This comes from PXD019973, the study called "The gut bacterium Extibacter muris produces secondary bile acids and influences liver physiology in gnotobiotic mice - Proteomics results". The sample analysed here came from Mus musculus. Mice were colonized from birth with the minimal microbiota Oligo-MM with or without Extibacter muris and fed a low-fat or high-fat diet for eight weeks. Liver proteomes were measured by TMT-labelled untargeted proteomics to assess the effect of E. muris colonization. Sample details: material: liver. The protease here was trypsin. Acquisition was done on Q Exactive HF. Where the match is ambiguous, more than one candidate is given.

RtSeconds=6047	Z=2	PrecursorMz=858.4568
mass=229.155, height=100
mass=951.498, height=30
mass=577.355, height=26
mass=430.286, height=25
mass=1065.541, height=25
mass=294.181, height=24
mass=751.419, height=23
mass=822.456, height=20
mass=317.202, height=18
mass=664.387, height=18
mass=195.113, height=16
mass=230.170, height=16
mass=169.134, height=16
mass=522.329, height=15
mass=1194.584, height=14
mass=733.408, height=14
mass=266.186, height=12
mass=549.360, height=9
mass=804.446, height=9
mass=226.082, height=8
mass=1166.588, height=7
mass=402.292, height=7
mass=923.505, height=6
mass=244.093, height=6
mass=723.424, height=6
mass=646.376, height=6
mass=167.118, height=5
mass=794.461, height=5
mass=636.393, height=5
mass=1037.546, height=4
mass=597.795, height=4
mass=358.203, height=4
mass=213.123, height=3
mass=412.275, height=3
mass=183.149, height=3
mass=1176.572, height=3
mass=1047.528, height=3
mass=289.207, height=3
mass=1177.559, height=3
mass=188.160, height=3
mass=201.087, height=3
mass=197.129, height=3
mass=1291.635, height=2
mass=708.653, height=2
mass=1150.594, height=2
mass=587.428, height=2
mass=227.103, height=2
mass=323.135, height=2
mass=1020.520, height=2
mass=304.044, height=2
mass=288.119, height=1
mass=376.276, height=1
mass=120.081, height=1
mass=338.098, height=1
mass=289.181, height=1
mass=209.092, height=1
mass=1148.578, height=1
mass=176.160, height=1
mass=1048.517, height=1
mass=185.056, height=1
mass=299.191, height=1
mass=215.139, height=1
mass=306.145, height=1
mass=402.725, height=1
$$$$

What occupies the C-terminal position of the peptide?
L/I (leucine or isoleucine).

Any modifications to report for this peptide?
Modified: yes (a TMT 6/10/11-plex tag on the N-terminus).

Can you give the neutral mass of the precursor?
In daltons, 1714.899, from (m/z − 1.00728) × 2.

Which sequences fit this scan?
[TMT6plex]-SLFSSAENEPPVPL
Confidence: confident, 99%

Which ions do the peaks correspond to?
120.081 is F immonium, 167.118 is internal PP-CO, 169.134 is internal PV-CO, 195.113 is internal PP, 197.129 is internal PV, 201.087 is internal AE, 209.092 is internal EP-H2O, 226.082 is internal EN-H2O, 227.103 is internal EP, 229.155 is y2, 230.170 is tag ion, 244.093 is internal EN, 288.119 is internal SAE, 289.207 is a1, 294.181 is internal PPV, 317.202 is b1, 402.292 is a2, 412.275 is b2-H2O, 430.286 is b2, 522.329 is y5, 549.360 is a3, 577.355 is b3, 636.393 is a4, 646.376 is b4-H2O, 664.387 is b4, 723.424 is a5, 733.408 is b5-H2O, 751.419 is b5, 794.461 is a6, 804.446 is b6-H2O, 822.456 is b6, 923.505 is a7, 951.498 is b7, 1037.546 is a8, 1047.528 is b8-H2O, 1048.517 is b8-NH3, 1065.541 is b8, 1166.588 is a9, 1176.572 is b9-H2O, 1177.559 is b9-NH3, 1194.584 is b9, 1291.635 is b10

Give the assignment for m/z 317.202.
The signal at m/z 317.202 corresponds to b1, namely the first residue (S), charge 1+.